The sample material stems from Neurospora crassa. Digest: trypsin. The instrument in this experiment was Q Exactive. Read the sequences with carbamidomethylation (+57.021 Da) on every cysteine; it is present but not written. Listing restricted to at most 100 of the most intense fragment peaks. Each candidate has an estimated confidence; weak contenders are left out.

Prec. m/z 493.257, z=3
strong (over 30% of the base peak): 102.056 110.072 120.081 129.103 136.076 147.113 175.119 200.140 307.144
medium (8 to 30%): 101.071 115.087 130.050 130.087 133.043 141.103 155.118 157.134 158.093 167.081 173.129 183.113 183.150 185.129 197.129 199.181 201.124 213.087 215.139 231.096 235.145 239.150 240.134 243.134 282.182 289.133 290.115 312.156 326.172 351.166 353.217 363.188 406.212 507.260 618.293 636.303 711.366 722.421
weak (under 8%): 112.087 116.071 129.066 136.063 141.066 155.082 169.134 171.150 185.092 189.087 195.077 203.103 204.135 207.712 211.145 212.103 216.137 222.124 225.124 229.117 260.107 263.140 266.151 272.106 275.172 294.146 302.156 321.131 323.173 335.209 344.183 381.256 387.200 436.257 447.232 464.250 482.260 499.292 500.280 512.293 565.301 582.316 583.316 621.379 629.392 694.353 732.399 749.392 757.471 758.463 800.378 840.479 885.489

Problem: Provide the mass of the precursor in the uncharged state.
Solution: Using (m/z − 1.00728) × 3, the mass is 1476.749 Da.

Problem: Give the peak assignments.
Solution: {"147.113": "y1 +K", "307.144": "y2 +C", "406.212": "y3 +V", "507.260": "y4 +T", "636.303": "y5 +E", "749.392": "y6 +L", "499.292": "b4", "129.103": "y1-18", "130.087": "y1-17", "289.133": "y2-18", "290.115": "y2-17", "618.293": "y5-18", "239.150": "b2-18", "240.134": "b2-17", "120.081": "b2-18(2+)", "353.217": "b3-17", "482.260": "b4-17", "711.366": "b6-18", "101.071": "a1", "326.172": "internal-IET-18", "344.183": "internal-IET", "102.056": "E immonium", "133.043": "C(cam) immonium"}

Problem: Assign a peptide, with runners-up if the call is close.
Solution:
- QKIETELETVCK, 99%